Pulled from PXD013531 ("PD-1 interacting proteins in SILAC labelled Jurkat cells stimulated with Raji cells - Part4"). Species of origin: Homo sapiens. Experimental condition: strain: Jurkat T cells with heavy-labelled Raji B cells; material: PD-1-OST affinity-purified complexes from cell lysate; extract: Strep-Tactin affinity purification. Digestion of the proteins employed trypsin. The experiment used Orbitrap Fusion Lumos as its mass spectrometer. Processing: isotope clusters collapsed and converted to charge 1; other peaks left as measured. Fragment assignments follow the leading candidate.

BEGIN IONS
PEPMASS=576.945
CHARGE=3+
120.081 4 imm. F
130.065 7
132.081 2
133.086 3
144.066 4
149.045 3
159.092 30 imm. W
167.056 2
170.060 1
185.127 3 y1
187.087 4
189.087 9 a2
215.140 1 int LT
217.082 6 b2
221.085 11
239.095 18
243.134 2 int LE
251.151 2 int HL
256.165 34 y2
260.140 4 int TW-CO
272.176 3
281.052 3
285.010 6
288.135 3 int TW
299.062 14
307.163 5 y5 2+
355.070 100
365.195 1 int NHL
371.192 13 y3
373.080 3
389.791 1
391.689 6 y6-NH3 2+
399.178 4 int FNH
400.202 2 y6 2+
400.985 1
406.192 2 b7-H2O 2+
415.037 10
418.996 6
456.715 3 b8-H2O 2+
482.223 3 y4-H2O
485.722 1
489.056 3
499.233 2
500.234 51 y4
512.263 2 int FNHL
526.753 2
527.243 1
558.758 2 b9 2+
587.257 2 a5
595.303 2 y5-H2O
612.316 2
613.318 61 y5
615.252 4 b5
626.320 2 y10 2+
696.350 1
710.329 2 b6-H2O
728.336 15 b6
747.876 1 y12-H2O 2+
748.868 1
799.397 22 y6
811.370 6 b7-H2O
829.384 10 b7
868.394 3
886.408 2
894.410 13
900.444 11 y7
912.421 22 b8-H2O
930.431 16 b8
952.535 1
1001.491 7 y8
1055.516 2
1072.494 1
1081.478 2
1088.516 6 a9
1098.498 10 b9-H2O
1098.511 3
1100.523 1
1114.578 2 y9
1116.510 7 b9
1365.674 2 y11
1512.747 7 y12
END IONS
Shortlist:
1. DTFNHLTTWLEDAR(+10.01) 99%
PTMs: a heavy SILAC label on R14
Share of listed intensity explained: 63%
Taxon: Homo sapiens
Stretches of unproven order: D1-T2